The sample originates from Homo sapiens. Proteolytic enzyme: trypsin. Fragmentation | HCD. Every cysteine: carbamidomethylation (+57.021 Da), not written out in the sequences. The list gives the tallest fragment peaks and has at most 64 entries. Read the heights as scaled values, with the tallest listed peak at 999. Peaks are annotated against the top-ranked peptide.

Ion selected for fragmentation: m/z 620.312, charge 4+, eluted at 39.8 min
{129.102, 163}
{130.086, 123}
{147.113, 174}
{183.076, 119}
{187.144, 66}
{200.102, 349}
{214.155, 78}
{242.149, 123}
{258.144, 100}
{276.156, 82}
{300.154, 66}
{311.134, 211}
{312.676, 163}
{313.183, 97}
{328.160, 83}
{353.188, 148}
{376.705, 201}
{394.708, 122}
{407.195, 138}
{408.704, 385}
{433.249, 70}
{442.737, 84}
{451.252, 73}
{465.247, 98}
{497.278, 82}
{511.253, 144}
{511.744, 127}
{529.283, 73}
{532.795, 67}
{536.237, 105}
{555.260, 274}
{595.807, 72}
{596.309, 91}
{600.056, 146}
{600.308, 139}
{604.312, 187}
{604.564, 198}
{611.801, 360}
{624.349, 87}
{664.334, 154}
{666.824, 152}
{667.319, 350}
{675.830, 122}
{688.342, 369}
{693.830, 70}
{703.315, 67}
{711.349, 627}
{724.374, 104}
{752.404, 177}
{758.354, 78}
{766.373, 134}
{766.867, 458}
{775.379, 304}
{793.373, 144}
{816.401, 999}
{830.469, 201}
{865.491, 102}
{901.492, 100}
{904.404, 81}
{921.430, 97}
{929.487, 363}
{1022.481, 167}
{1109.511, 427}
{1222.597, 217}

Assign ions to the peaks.
y1	147.113
y2	276.156
y3	407.195
y4	536.237
y5	664.334
y6	793.373
y7	921.430
y8	1022.481
y8++	511.744
y9	1109.511
y9++	555.260
y10	1222.597
y10++	611.801
y11++	675.830
y12++	711.349
y13++	775.379
b6	688.342
b7	816.401
b7++	408.704
b8	929.487
b8++	465.247
y1-H2O	129.102
y1-NH3	130.086
y2-H2O	258.144
y7-NH3	904.404
y11-H2O++	666.824
y11-NH3++	667.319
y13-H2O++	766.373
y13-NH3++	766.867
b6-CH4SO	624.349
b7-CH4SO	752.404
b8-CH4SO	865.491
a8	901.492
precursor-CH4SO++++	604.312
internal QA	200.102
internal QL-CO	214.155
internal QL	242.149
internal QAQ	328.160
precursor-CH4SO++++ isotope	604.564

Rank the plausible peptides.
M[Oxidation]GIRVDQLQAQLSTQEKEMEK
Posterior probability: 0.99

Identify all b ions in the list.
b6, b7 and b8.